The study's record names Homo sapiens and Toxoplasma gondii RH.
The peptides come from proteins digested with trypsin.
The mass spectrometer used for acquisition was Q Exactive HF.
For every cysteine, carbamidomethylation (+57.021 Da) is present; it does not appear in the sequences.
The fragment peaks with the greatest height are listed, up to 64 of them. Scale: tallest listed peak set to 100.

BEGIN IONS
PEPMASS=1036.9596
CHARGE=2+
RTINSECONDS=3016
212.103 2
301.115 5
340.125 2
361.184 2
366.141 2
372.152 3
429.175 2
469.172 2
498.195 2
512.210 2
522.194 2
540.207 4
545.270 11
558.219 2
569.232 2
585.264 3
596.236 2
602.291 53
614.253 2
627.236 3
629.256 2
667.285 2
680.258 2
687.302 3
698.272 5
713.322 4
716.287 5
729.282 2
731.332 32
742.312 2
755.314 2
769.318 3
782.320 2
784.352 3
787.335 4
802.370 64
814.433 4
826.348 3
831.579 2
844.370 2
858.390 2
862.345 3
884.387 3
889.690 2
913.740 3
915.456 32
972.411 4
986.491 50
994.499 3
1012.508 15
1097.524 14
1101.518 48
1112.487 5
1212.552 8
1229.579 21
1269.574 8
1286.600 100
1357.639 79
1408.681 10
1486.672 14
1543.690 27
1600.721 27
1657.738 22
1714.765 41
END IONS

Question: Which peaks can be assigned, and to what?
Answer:
* 361.184 = y3
* 545.270 = y5
* 602.291 = y6
* 731.332 = y7
* 802.370 = y8
* 915.456 = y9
* 986.491 = y10
* 1101.518 = y11
* 1229.579 = y12
* 1286.600 = y13
* 1357.639 = y14
* 1486.672 = y15
* 1543.690 = y16
* 1600.721 = y17
* 1657.738 = y18
* 1714.765 = y19
* 716.287 = b9
* 972.411 = b12
* 585.264 = y6-NH3
* 713.322 = y7-H2O
* 1212.552 = y12-NH3
* 1269.574 = y13-NH3
* 212.103 = b3-H2O
* 512.210 = b7-H2O
* 569.232 = b8-H2O
* 698.272 = b9-H2O
* 769.318 = b10-H2O
* 301.115 = int. GQD
* 372.152 = int. AGQD

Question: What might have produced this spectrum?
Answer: ASAEGGGGEAGQDALAEGPSGER [0.99]

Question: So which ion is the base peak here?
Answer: The m/z 1286.600 peak is y13, meaning the last 13 residues (GQDALAEGPSGER), charge 1+.

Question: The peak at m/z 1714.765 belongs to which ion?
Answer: The m/z 1714.765 peak is y19, meaning the last 19 residues (GGGGEAGQDALAEGPSGER), charge 1+.

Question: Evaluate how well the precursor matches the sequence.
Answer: We calculate m/z 1036.9594, so the error is +0.2 ppm.

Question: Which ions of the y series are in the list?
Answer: y3, y5, y6, y7, y8, y9, y10, y11, y12, y13, y14, y15, y16, y17, y18 and y19.